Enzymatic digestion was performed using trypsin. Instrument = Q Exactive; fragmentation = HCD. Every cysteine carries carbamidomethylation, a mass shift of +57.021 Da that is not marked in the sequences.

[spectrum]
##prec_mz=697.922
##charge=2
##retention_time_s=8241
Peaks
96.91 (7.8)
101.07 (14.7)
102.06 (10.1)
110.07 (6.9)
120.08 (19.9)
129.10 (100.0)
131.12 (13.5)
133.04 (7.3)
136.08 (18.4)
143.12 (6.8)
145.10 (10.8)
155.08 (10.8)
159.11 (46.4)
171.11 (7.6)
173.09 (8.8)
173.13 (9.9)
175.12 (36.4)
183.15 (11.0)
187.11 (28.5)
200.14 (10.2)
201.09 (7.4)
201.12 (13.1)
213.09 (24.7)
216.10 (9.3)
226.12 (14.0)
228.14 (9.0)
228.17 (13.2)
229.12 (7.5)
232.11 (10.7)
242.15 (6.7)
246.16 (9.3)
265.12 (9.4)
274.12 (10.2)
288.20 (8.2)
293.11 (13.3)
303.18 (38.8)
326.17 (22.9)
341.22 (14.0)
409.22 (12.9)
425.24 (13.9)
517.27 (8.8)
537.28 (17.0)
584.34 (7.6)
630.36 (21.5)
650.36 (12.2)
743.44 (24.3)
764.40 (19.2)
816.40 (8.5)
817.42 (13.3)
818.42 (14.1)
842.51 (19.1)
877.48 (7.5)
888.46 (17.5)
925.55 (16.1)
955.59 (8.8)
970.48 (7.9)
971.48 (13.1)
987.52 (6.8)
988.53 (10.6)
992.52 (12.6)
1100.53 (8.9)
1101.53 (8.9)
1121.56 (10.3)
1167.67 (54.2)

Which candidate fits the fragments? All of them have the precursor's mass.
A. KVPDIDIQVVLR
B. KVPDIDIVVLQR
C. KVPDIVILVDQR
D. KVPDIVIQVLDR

Best fit: C
Matched b and y ions stand at 7 for A, 7 for B, 10 for C and 8 for D.

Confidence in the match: 99%
Assigned peaks:
101.07 immonium Q
175.12 y1
228.17 b2
303.18 y2
326.17 PDI internal
425.24 VPDI internal
517.27 y4
584.34 y10^2+
630.36 y5
743.44 y6
842.51 y7
955.59 y8
1167.67 y10